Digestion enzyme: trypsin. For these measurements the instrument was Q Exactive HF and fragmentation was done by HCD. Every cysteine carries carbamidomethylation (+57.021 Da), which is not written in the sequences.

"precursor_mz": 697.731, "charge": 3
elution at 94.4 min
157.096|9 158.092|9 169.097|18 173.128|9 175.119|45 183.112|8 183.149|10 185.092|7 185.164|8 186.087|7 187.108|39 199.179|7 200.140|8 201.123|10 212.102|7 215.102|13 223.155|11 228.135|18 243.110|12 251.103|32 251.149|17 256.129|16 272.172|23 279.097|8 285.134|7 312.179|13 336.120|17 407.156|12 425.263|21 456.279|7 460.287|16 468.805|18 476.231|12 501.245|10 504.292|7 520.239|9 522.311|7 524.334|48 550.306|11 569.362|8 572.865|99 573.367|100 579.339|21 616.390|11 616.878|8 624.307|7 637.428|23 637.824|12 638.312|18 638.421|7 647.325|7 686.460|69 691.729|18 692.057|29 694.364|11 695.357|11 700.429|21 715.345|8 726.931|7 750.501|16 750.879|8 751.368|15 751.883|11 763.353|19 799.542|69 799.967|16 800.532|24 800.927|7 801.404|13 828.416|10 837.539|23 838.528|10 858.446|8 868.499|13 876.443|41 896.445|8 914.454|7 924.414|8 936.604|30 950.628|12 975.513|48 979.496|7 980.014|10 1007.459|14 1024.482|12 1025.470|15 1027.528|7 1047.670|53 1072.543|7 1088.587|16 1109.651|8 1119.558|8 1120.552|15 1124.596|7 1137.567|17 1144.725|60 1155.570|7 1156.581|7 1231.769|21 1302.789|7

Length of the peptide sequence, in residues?
The peptide has 18 residues.

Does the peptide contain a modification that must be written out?
No modifications to list.

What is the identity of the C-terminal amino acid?
Arginine, written R.

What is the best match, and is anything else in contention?
- QNLHFTEATLHLLLTLAR	almost certain, 99%

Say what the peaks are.
  158.092 y1-NH3
  175.119 y1
  243.110 b2
  460.287 y4
  468.805 y8 2+
  476.231 b4-NH3
  573.367 y5
  637.824 b11-H2O 2+
  638.312 b11-NH3 2+
  686.460 y6
  691.729 precursor-H2O 3+
  692.057 precursor-NH3 3+
  694.364 b12-H2O 2+
  799.542 y7
  799.967 y14 2+
  858.446 b15-NH3 2+
  868.499 y15 2+
  924.414 b8-NH3
  936.604 y8
  1024.482 b9-H2O
  1025.470 b9-NH3
  1137.567 b10-H2O
  1155.570 b10
  1156.581 b10 iso1

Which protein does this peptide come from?
Nucleoporin NUP188 (NUP188, Q5SRE5), residues 1328 to 1345.

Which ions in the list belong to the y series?
y1, y4, y5, y6, y7, y8, y14 and y15.

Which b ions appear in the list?
b2 and b10.

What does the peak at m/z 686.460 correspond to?
m/z 686.460 is y6: the last 6 residues (LLTLAR), charge 1+.